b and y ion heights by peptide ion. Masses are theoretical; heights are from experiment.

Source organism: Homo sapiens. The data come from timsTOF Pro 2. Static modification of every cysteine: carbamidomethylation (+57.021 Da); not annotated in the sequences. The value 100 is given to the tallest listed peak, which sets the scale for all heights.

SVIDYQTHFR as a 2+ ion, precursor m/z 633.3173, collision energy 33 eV
300.192 -> 9 [b3]
322.187 -> 14 [y2]
415.219 -> 12 [b4]
459.246 -> 17 [y3]
560.294 -> 26 [y4]
578.282 -> 13 [b5]
688.353 -> 41 [y5]
706.341 -> 4 [b6]
807.388 -> 7 [b7]
851.416 -> 42 [y6]
944.447 -> 9 [b8]
966.443 -> 100 [y7]
1079.527 -> 57 [y8]
1091.516 -> 4 [b9]
1178.595 -> 4 [y9]

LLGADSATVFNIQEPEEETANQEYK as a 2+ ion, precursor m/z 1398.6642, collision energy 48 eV
470.261 -> 29 [b5]
681.320 -> 33 [y5]
752.357 -> 29 [y6]
828.446 -> 33 [b9]
1089.557 -> 44 [b11]
1202.642 -> 35 [b12]
1330.700 -> 76 [b13]
1337.586 -> 27 [y11]
1459.743 -> 35 [b14]
1594.687 -> 100 [y13]

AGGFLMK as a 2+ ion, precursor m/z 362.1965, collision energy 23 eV
278.153 -> 30 [y2]
333.156 -> 5 [b4]
391.237 -> 12 [y3]
446.240 -> 24 [b5]
538.306 -> 10 [y4]
595.327 -> 51 [y5]
652.349 -> 100 [y6]

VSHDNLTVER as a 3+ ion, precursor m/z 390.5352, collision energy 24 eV
304.162 -> 70 [y2]
384.188 -> 69 [b7^2]
403.230 -> 73 [y3]
439.194 -> 19 [b4]
504.278 -> 99 [y4]
553.237 -> 100 [b5]
666.321 -> 16 [b6]
731.405 -> 17 [y6]
846.432 -> 36 [y7]